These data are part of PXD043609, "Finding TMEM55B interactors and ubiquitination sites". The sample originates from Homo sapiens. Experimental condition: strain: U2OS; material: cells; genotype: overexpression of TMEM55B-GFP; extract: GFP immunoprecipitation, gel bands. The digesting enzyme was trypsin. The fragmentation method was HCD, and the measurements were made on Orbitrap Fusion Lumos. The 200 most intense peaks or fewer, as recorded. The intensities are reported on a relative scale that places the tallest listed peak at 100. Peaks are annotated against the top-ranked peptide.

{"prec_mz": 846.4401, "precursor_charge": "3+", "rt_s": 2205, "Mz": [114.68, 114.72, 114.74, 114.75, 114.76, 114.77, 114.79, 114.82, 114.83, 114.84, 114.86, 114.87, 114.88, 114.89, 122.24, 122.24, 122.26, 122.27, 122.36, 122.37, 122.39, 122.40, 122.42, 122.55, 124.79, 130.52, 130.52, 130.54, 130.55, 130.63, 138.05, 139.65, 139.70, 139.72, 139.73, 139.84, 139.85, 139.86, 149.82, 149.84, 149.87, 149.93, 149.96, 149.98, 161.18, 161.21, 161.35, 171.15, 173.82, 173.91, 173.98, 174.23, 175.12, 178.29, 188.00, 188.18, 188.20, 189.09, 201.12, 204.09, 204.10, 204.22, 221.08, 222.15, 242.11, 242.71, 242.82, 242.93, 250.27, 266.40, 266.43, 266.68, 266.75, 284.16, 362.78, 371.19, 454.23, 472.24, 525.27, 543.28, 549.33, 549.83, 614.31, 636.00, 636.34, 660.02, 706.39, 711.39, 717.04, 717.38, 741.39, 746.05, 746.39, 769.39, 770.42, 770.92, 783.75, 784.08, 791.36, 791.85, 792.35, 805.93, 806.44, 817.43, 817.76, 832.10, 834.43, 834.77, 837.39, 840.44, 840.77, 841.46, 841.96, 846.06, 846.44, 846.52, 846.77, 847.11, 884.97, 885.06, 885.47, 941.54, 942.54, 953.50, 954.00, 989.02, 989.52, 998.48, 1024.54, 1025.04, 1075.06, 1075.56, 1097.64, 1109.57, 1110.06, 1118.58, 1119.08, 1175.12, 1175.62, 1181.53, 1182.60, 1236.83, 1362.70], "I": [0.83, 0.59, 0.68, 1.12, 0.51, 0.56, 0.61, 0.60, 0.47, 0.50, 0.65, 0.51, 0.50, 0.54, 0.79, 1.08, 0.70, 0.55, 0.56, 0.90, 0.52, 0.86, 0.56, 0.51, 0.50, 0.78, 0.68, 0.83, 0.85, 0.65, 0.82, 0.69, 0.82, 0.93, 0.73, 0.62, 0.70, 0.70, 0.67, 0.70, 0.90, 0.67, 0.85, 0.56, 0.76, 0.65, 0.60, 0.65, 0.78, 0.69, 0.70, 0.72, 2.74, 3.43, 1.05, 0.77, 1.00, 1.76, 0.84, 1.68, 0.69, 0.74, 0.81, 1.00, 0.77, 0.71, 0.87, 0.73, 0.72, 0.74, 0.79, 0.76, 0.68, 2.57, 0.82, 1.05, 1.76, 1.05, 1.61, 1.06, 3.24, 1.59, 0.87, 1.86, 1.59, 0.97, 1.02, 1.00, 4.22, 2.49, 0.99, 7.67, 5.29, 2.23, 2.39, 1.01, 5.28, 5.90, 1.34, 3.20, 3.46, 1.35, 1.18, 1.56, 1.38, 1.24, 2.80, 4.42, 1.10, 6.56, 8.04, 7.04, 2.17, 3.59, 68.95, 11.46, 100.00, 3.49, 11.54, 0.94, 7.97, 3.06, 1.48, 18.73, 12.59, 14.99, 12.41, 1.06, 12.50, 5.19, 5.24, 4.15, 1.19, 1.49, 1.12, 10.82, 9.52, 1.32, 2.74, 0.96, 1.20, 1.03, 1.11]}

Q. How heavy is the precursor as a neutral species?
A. Neutral mass = 3 × (m/z − 1.00728) = 2536.298 Da.

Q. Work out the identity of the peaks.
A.
* 175.12 = y1
* 941.54 = y9
* 1097.64 = y10
* 549.33 = y10^2+
* 706.39 = y13^2+
* 770.42 = y14^2+
* 805.93 = y15^2+
* 841.46 = y16^2+
* 884.97 = y17^2+
* 953.50 = y18^2+
* 989.02 = y19^2+
* 1024.54 = y20^2+
* 1075.06 = y21^2+
* 1118.58 = y22^2+
* 746.05 = y22^3+
* 1175.12 = y23^2+
* 783.75 = y23^3+
* 817.43 = y24^3+
* 189.09 = b2
* 769.39 = b8
* 998.48 = b11
* 1109.57 = y22-H2O^2+
* 1110.06 = y22-NH3^2+
* 284.16 = b3-H2O
* 371.19 = b4-H2O
* 472.24 = b5-H2O
* 543.28 = b6-H2O
* 614.31 = b7-H2O
* 741.39 = a8
* 840.44 = parent-H2O^3+
* 846.44 = parent^3+
* 201.12 = int IS
* 549.83 = y10^2+ 13C
* 746.39 = y22^3+ 13C
* 770.92 = y14^2+ 13C
* 784.08 = y23^3+ 13C
* 806.44 = y15^2+ 13C
* 817.76 = y24^3+ 13C
* 840.77 = parent-H2O^3+ 13C
* 841.96 = y16^2+ 13C
* 846.77 = parent^3+ 13C
* 847.11 = parent^3+ 13C2
* 885.47 = y17^2+ 13C
* 942.54 = y9 13C
* 954.00 = y18^2+ 13C
* 989.52 = y19^2+ 13C
* 1025.04 = y20^2+ 13C
* 1075.56 = y21^2+ 13C
* 1119.08 = y22^2+ 13C
* 1175.62 = y23^2+ 13C

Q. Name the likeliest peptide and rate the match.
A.
* STISTAAHSAAQAQDRPTATVSPLR - 99%